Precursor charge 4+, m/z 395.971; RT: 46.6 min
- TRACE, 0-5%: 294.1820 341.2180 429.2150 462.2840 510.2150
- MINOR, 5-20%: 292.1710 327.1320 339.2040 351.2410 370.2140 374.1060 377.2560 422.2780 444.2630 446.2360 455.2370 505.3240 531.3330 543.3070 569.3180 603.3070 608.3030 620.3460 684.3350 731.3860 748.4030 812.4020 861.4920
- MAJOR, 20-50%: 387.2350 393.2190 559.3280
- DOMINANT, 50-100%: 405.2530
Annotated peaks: 405.2530 -> b3; 387.2350 -> b3-H2O; 559.3280 -> b5; 377.2560 -> a3; 812.4020 -> y6; 620.3460 -> y5-CH4SO; 684.3350 -> y5; 292.1710 -> b2; 422.2780 -> y3; 748.4030 -> y6-CH4SO; 569.3180 -> y4; 339.2040 -> int PLQ; 531.3330 -> a5; 861.4920 -> y7-CH4SO
First choice: KYLPGPLQDM[Oxidation]FKK
Confidence in the match: very strong
Alternatives: none in contention
Modified residues: oxidation on M10
Formula: C74H117N17O19S
Theoretical neutral mass: 1579.8432 Da
Intensity explained: 69%
Cleavages seen: 7 of 12
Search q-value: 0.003
Precursor neutral mass: 1579.855 Da

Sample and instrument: In terms of species, the sample is from Camelus dromedarius. The sample: run type: fraction series; material: supraoptic nucleus; setting: winter; extract: aqueous 2,5-dihydroxybenzoic acid extract, C18 HPLC fraction. There was no protease digestion in this experiment. The measurements were made on impact HD.